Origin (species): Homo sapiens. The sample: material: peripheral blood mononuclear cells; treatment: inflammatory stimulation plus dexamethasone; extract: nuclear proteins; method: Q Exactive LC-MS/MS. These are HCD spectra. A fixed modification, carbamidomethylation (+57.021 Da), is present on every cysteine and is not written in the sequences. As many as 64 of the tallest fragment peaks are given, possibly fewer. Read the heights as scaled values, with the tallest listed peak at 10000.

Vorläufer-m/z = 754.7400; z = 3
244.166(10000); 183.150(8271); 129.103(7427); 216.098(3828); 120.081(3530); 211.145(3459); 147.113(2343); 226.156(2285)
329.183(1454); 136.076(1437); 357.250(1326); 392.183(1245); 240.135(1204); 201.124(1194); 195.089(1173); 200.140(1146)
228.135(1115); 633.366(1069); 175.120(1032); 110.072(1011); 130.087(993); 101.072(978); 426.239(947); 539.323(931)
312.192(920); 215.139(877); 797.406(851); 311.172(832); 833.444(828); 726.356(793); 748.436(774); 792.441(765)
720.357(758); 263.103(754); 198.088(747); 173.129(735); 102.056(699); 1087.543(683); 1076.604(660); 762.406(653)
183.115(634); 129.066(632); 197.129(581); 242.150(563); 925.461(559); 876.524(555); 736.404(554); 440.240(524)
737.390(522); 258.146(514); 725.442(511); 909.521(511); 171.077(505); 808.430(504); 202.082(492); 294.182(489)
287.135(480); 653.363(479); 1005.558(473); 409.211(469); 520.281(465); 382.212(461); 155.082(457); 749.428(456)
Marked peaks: y1 +K at 147.113 | y2 +P at 244.166 | y3 +I at 357.250 | y7 at 876.524 | y8 +E at 1005.558 | y9 +A at 1076.604 | b2 +PL at 211.145 | b3 +T at 312.192 | b4 +N at 426.239 | b5 +L at 539.323 | b6 +N at 653.363 | b10 at 1087.543 | y1-H2O at 129.103 | y1-NH3 at 130.087 | y2-H2O at 226.156 | b3-H2O at 294.182 | b4-NH3 at 409.211 | b7-H2O at 736.404 | b7-NH3 at 737.390 | a2 at 183.150 | int(LT-H2O) at 197.129 | int(TN-H2O) at 198.088 | int(NL-CO) at 200.140 | int(LT) at 215.139 | int(TN) at 216.098 | int(NL) at 228.135 | int(EK-H2O) at 240.135 | int(EK) at 258.146 | int(FD) at 263.103 | int(NTA) at 287.135 | int(LTN-H2O) at 311.172 | int(LTN) at 329.183 | int(YLD) at 392.183 | int(KYLD) at 520.281 | imm. E at 102.056 | imm. F at 120.081 | imm. Y at 136.076
Leading candidate: PLTNLNTAFDVAEKYLDIPK, firm
PTMs: none; Elemental formula: C104H164N24O32; Calculated monoisotopic mass: 2261.1943 Da; Precursor error: +1.7 ppm; Share of listed intensity explained: 77%; Cleavages seen: 12 of 19; Protein match: Alpha-actinin-1 (ACTN1, P12814); Protein positions: 201-220; Organism: Homo sapiens; Order not fixed by the main ion series: P1-L2, T7-D10, K14-D17